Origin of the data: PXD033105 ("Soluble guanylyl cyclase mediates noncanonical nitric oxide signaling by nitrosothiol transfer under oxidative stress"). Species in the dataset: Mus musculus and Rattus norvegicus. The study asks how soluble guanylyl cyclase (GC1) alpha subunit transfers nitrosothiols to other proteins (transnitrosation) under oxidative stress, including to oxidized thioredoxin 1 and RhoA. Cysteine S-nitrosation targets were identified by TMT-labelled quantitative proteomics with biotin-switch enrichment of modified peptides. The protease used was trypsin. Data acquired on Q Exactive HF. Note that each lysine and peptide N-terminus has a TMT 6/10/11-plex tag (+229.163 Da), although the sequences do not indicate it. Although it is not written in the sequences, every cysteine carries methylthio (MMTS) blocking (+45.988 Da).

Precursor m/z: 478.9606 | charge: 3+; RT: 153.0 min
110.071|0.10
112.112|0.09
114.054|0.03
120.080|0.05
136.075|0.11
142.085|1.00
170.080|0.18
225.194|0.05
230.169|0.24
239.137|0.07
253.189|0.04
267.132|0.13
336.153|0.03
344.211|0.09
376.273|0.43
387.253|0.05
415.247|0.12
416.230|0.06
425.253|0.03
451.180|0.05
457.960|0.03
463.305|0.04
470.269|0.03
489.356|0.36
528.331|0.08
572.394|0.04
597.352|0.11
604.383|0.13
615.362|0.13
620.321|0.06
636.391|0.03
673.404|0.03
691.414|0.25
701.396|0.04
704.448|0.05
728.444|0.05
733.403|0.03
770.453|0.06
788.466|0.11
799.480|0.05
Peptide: NALSLAM[Oxidation]LK
Reliability: 99%
Modified residues: oxidation on M7 | Chemical formula: C58[13C]8H117N13[15N]2O17S | Calculated monoisotopic mass: 1433.8682 Da | Precursor mass error: -5.7 ppm | Share of listed intensity explained: 38% | Cleavages seen: 8 of 8 | Measured neutral mass: 1433.860 Da | Residues whose order the peaks leave open: none
Ion assignments: 230.169 [tag ion], 344.211 [b1], 376.273 [y1], 387.253 [a2], 415.247 [b2], 489.356 [y2], 528.331 [b3], 572.394 [y3-CH4SO], 597.352 [b4-H2O], 615.362 [b4], 636.391 [y3], 728.444 [b5], 799.480 [b6]